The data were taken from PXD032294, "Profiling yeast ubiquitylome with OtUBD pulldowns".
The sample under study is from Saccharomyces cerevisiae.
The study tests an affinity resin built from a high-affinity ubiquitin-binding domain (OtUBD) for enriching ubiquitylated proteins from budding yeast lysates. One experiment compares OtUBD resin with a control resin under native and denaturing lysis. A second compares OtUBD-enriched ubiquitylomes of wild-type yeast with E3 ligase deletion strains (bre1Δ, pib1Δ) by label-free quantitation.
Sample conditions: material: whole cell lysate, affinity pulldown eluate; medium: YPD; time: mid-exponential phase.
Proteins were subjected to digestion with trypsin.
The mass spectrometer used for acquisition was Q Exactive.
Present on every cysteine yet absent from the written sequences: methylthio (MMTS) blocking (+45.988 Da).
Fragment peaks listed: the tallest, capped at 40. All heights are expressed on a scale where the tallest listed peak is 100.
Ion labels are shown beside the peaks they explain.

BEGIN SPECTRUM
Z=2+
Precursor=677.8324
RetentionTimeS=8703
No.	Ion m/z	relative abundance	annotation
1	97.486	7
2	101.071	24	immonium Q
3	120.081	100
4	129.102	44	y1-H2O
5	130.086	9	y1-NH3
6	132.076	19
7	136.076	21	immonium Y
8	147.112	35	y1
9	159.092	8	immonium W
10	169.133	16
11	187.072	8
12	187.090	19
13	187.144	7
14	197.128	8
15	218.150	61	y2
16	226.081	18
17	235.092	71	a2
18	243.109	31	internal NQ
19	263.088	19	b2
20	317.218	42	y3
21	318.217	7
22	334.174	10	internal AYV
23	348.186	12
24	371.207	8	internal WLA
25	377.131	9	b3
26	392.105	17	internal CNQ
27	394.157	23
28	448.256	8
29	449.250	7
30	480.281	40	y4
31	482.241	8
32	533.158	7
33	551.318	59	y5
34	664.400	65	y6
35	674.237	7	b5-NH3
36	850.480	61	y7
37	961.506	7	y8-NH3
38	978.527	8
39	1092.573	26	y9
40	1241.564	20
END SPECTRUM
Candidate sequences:
1) ICNQWLAYVAK [high]
Calculated mass: 1353.6573 Da
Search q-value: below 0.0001
Protein match: Pescadillo homolog (NOP7, P53261)
Protein positions: 162-172
Measured neutral mass: 1353.650 Da